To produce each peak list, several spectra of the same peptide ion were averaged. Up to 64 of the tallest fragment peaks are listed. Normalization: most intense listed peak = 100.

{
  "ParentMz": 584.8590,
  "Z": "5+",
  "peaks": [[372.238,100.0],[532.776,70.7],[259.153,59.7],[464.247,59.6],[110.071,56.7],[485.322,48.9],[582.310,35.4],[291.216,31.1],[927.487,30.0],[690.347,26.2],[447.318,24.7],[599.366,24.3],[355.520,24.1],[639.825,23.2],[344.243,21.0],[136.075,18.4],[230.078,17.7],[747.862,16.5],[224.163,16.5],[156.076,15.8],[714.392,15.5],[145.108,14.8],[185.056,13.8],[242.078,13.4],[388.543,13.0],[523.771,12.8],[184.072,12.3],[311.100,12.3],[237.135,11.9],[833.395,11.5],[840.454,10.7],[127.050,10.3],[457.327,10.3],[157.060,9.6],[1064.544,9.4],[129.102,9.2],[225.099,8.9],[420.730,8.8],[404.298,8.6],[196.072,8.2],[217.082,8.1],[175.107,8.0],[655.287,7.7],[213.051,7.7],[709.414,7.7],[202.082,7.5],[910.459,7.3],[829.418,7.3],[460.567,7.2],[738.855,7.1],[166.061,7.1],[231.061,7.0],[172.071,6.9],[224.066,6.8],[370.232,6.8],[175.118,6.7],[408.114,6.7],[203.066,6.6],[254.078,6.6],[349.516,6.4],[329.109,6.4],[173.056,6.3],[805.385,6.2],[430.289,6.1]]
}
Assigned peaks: 110.071 immonium H, 145.108 intact tag, 172.071 int. GN, 173.056 int. DG, 185.056 int. SD-18, 202.082 int. ND-28, 203.066 int. SD, 217.082 int. DT, 224.163 y2^2, 225.099 int. HS, 230.078 int. ND, 231.061 int. DD, 237.135 int. VH, 259.153 b1, 291.216 y1, 344.243 a2, 355.520 y7^3, 372.238 b2, 388.543 y8^3, 420.730 y5^2, 430.289 y2-17, 447.318 y2, 457.327 a3, 460.567 y10^3, 464.247 y6^2, 485.322 b3, 523.771 y7-18^2, 532.776 y7^2, 582.310 y8^2, 599.366 b4, 639.825 y9^2, 690.347 y10^2, 709.414 y4, 714.392 b5, 738.855 y11-18^2, 747.862 y11^2, 829.418 b6, 833.395 y13^2, 840.454 y5, 910.459 y6-17, 927.487 y6, 1064.544 y7
Best candidate: (+144.10)-NILNDDGS(+79.97)SDGNDTDVHSMFDRK(+144.10) [low, 55%]; else (+144.10)-NILNDDGSS(+79.97)DGNDTDVHSMFDRK(+144.10) [low, 40%]

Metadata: The sample was prepared from Plasmodium falciparum. Fragmentation was done with HCD.